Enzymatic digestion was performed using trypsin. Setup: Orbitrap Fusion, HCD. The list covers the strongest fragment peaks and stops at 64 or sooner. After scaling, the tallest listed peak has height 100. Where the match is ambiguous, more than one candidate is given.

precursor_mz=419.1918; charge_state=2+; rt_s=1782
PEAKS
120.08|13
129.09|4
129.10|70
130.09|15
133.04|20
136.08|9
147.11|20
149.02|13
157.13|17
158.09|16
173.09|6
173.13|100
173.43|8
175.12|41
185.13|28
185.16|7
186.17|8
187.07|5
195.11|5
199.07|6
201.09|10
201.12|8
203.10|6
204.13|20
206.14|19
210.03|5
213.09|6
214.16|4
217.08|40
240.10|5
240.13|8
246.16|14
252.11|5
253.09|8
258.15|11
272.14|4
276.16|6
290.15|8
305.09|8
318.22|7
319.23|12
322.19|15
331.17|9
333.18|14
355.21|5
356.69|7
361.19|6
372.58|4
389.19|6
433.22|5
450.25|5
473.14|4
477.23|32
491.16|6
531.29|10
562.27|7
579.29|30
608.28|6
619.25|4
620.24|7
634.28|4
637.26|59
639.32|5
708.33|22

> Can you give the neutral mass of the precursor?
M = (m/z − 1.00728) × 2 = 836.369 Da.

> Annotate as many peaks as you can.
y1-18 at 129.10, y1-17 at 130.09, imm. C(cam) at 133.04, y1 at 147.11, a2 at 173.13, b2 at 201.12, y2-18 at 258.15, y2 at 276.16, internal-C[Carbamidomethyl]GS at 305.09, y3 at 333.18, y5 at 477.23, y6-18 at 619.25, y6 at 637.26

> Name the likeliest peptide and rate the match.
SLC[Carbamidomethyl]GSGEK [confident, 98%]

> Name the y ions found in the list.
y1, y2, y3, y5 and y6.

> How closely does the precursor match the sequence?
The theoretical value, m/z 419.1922, yields a relative error of -0.9 ppm.

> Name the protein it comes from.
Nucleolar MIF4G domain-containing protein 1 (NOM1, Q5C9Z4), residues 330 to 337.